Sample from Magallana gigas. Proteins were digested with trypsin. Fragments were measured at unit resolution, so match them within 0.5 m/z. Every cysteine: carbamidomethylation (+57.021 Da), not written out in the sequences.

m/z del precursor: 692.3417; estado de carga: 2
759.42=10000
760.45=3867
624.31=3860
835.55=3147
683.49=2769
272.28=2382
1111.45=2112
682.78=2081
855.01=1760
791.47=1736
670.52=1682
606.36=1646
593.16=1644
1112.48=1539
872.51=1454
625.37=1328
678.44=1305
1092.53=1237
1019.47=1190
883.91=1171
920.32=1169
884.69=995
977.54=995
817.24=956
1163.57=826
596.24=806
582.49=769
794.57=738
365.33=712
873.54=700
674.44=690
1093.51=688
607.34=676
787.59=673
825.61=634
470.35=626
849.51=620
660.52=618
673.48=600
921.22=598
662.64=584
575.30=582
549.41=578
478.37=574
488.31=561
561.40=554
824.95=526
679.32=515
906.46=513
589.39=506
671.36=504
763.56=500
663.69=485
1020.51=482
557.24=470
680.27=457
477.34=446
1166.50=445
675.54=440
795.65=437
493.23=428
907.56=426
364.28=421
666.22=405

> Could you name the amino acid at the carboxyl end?
K = lysine.

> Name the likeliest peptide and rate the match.
GYADGEIEALFAK
Assignment confidence: high
Other contenders: none

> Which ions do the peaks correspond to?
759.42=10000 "n/a"
760.45=3867 "n/a"
624.31=3860 "n/a"
835.55=3147 "n/a"
683.49=2769 "precursor-H2O(2+)"
272.28=2382 "n/a"
1111.45=2112 "n/a"
682.78=2081 "n/a"
855.01=1760 "n/a"
791.47=1736 "y7"
670.52=1682 "n/a"
606.36=1646 "n/a"
593.16=1644 "b6"
1112.48=1539 "n/a"
872.51=1454 "n/a"
625.37=1328 "n/a"
678.44=1305 "y6"
1092.53=1237 "y10"
1019.47=1190 "b10"
883.91=1171 "n/a"
920.32=1169 "n/a"
884.69=995 "n/a"
977.54=995 "y9"
817.24=956 "b8-H2O"
1163.57=826 "y11"
596.24=806 "n/a"
582.49=769 "y11(2+)"
794.57=738 "n/a"
365.33=712 "y3"
873.54=700 "n/a"
674.44=690 "n/a"
1093.51=688 "y10 isotope"
607.34=676 "n/a"
787.59=673 "n/a"
825.61=634 "n/a"
470.35=626 "n/a"
849.51=620 "n/a"
660.52=618 "n/a"
673.48=600 "n/a"
921.22=598 "n/a"
662.64=584 "n/a"
575.30=582 "b6-H2O"
549.41=578 "y5"
478.37=574 "y4"
488.31=561 "n/a"
561.40=554 "n/a"
824.95=526 "n/a"
679.32=515 "y6 isotope"
906.46=513 "b9"
589.39=506 "n/a"
671.36=504 "n/a"
763.56=500 "n/a"
663.69=485 "n/a"
1020.51=482 "b10 isotope"
557.24=470 "n/a"
680.27=457 "n/a"
477.34=446 "n/a"
1166.50=445 "b11"
675.54=440 "n/a"
795.65=437 "n/a"
493.23=428 "n/a"
907.56=426 "n/a"
364.28=421 "n/a"
666.22=405 "n/a"

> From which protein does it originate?
Polycystin-2 (CGI_10003936, K1PC79), residues 637 to 649; it is shared, with other genes numbering 5.

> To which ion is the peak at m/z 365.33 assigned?
Ion: y3. m/z: 365.33. Corresponds to the last 3 residues (FAK), charge 1+.